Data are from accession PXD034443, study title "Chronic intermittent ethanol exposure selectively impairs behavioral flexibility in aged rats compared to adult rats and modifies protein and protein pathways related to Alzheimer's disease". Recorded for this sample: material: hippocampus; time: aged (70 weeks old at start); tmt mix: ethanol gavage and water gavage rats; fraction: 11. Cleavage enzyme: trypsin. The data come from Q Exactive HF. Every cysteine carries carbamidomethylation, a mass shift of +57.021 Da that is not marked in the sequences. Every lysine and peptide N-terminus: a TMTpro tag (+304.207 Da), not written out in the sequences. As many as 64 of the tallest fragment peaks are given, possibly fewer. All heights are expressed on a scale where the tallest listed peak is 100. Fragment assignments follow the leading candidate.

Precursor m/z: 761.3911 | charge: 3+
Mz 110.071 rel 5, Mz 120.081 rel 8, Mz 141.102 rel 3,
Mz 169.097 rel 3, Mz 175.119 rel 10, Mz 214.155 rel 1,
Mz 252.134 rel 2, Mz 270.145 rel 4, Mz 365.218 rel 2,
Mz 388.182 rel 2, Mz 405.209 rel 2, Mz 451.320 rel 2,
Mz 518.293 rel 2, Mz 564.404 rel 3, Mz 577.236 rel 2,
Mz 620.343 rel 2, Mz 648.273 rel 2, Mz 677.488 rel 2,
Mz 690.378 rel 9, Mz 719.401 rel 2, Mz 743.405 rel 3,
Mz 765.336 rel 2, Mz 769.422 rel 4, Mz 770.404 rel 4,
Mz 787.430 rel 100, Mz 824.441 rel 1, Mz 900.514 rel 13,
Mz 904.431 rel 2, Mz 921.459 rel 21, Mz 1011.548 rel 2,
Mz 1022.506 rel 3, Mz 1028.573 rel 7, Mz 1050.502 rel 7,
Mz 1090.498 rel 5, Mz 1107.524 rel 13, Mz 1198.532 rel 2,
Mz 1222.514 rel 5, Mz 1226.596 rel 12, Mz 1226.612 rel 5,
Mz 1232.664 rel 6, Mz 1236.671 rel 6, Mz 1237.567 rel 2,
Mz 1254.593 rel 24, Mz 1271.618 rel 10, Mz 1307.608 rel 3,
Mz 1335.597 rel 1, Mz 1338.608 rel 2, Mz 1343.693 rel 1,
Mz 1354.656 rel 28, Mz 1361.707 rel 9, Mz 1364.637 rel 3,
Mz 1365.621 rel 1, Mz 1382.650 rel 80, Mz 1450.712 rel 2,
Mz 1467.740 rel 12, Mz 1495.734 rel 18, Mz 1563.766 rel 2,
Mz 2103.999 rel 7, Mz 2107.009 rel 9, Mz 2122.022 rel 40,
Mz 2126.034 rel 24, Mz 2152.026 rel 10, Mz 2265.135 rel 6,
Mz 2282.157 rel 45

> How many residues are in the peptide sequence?
17 amino acid residues.

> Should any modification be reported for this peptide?
None to report.

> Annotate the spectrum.
  175.119 y1 +R
  405.209 y3 +TE
  518.293 y4 +I
  690.378 y6 +AT
  787.430 y7 +P
  900.514 y8 +I
  1028.573 y9 +Q
  1232.664 y11 +GF
  1361.707 y12 +E
  1563.766 y14 +SD
  719.401 b3 +REE
  921.459 b5 +SD
  1050.502 b6 +E
  1107.524 b7 +G
  1254.593 b8 +F
  1382.650 b9 +Q
  1495.734 b10 +I
  388.182 y3-17
  769.422 y7-18
  770.404 y7-17
  1011.548 y9-17
  1343.693 y12-18
  904.431 b5-17
  1090.498 b7-17
  1237.567 b8-17
  1364.637 b9-18
  1365.621 b9-17
  1022.506 a6
  1226.596 a8
  1354.656 a9
  1467.740 a10
  2282.157 precursor
  141.102 int(PA-28)
  169.097 int(PA)
  252.134 int(PAT-18)
  270.145 int(PAT)
  120.081 immonium F

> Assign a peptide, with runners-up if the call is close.
REESDEGFQIPATITER, almost certain, 99%

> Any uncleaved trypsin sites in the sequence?
Uncut after R1; total 1.

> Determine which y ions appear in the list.
y1, y3, y4, y6, y7, y8, y9, y11, y12 and y14.

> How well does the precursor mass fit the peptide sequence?
The calculated m/z equals 761.3910; accordingly, the error equals +0.2 ppm.

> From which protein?
Serine/threonine-protein kinase DCLK1 (Dclk1, A0A8I5ZWQ8), residues 389 to 405.